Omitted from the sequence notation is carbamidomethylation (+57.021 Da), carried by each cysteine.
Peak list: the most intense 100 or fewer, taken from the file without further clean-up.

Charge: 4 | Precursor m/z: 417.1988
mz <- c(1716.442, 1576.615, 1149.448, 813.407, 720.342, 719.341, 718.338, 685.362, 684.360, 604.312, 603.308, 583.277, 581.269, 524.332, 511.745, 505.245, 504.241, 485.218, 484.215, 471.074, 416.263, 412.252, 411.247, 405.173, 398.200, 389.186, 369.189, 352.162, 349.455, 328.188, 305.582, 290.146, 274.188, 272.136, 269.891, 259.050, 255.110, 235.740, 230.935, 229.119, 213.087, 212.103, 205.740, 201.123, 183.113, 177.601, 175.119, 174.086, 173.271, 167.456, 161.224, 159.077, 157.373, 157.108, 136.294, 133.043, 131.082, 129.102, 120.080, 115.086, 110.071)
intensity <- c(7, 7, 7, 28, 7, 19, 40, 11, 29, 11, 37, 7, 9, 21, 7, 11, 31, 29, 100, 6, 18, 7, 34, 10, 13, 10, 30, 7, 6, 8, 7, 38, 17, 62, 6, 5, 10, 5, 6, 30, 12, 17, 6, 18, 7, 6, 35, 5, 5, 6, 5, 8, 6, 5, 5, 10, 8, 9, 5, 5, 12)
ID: RDPDPNSAECLHVR
Conf.: 0.99
Molecular formula: C67H108N24O24S
Mass error: -1.7 ppm
Intensity explained: 55%
Backbone bonds with an ion: 10 of 13
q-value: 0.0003
Neutral mass: 1664.766 Da
Annotated peaks:
- Imm-H, 110.071
- internal SA-CO, 131.082
- Imm-C(cam), 133.043
- y1-H2O, 157.108
- internal SA, 159.077
- y1, 175.119
- internal PN, 212.103
- internal DP, 213.087
- b2-NH3, 255.110
- b2, 272.136
- y2, 274.188
- b3-NH3, 352.162
- b3, 369.189
- y6-H2O++, 398.200
- y3, 411.247
- y3 isotope, 412.252
- b4, 484.215
- b4 isotope, 485.218
- y4, 524.332
- b5, 581.269
- y10-NH3++, 583.277
- y5, 684.360
- y5 isotope, 685.362
- y6, 813.407

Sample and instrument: The digesting enzyme was trypsin. The peptides were measured on Q Exactive.